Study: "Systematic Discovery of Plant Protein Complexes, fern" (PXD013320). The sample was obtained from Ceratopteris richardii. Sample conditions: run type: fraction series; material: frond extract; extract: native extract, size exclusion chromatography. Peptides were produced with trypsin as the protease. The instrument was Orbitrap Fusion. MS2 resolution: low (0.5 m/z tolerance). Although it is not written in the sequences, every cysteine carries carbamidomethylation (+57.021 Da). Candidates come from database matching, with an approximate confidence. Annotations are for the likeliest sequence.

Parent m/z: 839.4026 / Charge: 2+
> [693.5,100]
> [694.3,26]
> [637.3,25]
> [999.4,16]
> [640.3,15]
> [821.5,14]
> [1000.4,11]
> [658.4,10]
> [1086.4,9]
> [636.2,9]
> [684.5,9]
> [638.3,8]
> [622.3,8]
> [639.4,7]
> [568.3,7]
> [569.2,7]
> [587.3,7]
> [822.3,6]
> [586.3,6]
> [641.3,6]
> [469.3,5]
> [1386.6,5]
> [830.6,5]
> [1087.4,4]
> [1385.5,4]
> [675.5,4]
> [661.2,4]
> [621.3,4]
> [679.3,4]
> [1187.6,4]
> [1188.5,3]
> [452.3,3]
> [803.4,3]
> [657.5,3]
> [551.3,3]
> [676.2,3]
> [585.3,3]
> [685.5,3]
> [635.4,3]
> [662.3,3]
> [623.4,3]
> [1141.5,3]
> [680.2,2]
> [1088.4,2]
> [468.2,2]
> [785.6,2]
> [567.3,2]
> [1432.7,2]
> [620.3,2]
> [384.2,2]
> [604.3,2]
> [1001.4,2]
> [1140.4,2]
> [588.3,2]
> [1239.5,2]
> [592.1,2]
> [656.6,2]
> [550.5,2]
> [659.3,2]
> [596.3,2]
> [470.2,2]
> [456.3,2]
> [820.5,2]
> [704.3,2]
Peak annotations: 586.3 y5-H2O+ | 587.3 y5-NH3+ | 588.3 y5-NH3+ isotope | 636.2 y12-H2O++ or y12-NH3++ | 661.2 b6-H2O+ | 679.3 b6+ | 684.5 y13-H2O++ | 693.5 y13++ | 999.4 y9+ | 1000.4 y9+ isotope | 1086.4 y10+ | 1087.4 y10+ isotope | 1187.6 y11+ | 1188.5 y11+ isotope | 1385.5 y13+ | 1432.7 b13+
ID: YEPTTSPANLENDVK (90%)
Chemical formula: C72H112N18O28
Precursor mass error: +0.8 ppm
Intensity explained: 45%
Bonds covered: 5 of 14
Protein's organism: Ceratopteris richardii
Residues whose order the peaks leave open: Y1-E2, P3-T4, P7-D13, V14-K15